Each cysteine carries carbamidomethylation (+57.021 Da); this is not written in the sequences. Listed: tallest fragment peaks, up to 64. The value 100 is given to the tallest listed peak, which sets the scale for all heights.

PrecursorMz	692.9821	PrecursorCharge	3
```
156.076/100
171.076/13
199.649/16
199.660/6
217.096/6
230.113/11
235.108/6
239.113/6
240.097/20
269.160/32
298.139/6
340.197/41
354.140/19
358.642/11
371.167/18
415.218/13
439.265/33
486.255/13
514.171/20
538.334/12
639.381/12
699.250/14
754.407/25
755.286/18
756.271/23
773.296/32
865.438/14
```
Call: QQNCQGGFSSTQDTVVALH
How sure: 0.99
Modifications: only the fixed ones; Calculated monoisotopic mass: 2075.9331 Da; Precursor mass error: -4.1 ppm; Matched intensity: 88%; Bond coverage: 9 of 18; Organism: Bos taurus; Measured neutral mass: 2075.924 Da; Order not shown by the fragments: Q1-N3, C4-G7, F8-Q12
Labelled peaks: [(156.076, "y(1)"), (217.096, "int FS-H2O"), (230.113, "int TQ"), (235.108, "int FS"), (239.113, "b(2)-H2O"), (240.097, "b(2)-NH3"), (269.160, "y(2)"), (340.197, "y(3)"), (354.140, "b(3)-NH3"), (371.167, "b(3)"), (415.218, "int DTVV"), (439.265, "y(4)"), (514.171, "b(4)-NH3"), (538.334, "y(5)"), (639.381, "y(6)"), (699.250, "b(6)-NH3"), (754.407, "y(7)"), (755.286, "b(7)-H2O"), (756.271, "b(7)-NH3"), (773.296, "b(7)"), (865.438, "y(8)-NH3")]

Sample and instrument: This sample is of Bos taurus origin. The study asks how infection with the parasite Theileria annulata changes the protein cargo of extracellular vesicles released by host cells. EV were isolated from a bovine lymphosarcoma cell line (BL20) and the same line infected in vitro with T. annulata (TBL20), with six biological replicates each, and compared by label-free proteomics. Cells incubated 12 h in RPMI with 20% EV-depleted FCS; EV isolated from supernatant by ultracentrifugation, trypsin-digested; nanoLC-MS/MS on Q Exactive HF with Ultimate 3000; label-free quantification in Progenesis QI, Mascot search. Sample conditions: strain: TBL20 (BL20 infected with Theileria annulata Hissar); material: extracellular vesicles from culture supernatant; treatment: Theileria annulata infection; time: 12 hours conditioning; medium: RPMI with 20% EV-depleted fetal calf serum; extract: ultracentrifugation EV pellet, tryptic digest. Proteolysis was carried out with trypsin.